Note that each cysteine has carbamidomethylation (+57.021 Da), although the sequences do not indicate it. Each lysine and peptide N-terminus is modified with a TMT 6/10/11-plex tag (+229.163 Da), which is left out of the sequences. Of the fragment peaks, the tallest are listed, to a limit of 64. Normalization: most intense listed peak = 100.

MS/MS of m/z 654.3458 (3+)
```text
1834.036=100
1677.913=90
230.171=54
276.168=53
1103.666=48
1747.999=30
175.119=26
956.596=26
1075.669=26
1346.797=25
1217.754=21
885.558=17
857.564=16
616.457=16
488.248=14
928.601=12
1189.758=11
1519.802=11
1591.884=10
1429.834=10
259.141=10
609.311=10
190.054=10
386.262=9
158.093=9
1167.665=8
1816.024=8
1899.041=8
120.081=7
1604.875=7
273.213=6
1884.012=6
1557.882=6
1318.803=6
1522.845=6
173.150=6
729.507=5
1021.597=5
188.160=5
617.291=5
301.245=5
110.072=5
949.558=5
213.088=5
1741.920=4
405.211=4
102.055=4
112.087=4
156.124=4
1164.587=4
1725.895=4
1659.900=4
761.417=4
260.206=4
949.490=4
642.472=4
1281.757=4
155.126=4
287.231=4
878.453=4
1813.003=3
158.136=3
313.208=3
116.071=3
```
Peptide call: M[+15.9949]KSQAFIEM[+15.9949]ETR (prob. 0.90)
PTMs: oxidation on M1 and oxidation on M9; Molecular formula: C78[13C]8H143N19[15N]2O26S2; Calculated mass: 1960.0164 Da; Mass error: -0.4 ppm; Explained intensity: 35%; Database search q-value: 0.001; From protein: Matrin-3 (MATR3, P43243); Protein's organism: Homo sapiens; Neutral mass: 1960.016 Da
Assigned peaks: 102.06 [immonium E], 112.09 [immonium R-NH3], 120.08 [immonium F], 158.09 [y1-NH3], 175.12 [y1], 230.17 [whole tag], 259.14 [y2-NH3], 276.17 [y2], 405.21 [y3], 488.25 [y4-CH4SO], 617.29 [y5-CH4SO], 885.56 [b4-CH4SO], 949.56 [b4], 956.60 [b5-CH4SO], 1103.67 [b6-CH4SO], 1167.67 [b6]

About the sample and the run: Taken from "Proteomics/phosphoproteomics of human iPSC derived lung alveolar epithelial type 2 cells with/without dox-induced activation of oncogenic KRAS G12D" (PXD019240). The biological source of the sample is Homo sapiens. Tryptic digestion, TMT 10-plex labelling of eight samples, pooling, basic reversed-phase HPLC into 12 fractions; each fraction analysed directly for proteome and after phosphopeptide enrichment; HCD on Q Exactive HF-X; MaxQuant/Andromeda peak lists. Sample conditions: strain: iPSC line with NKX2-1 GFP and SFTPC tdTomato reporters; material: iPSC-derived alveolar epithelial type 2 cells; genotype: doxycycline-inducible KRAS G12D in AAVS1; extract: whole proteome; tmt mix: doxycycline vs vehicle. The sample was digested using trypsin. The instrument in this experiment was Q Exactive HF-X. Where isotope peaks gave a fragment's charge, it was converted to its singly charged m/z.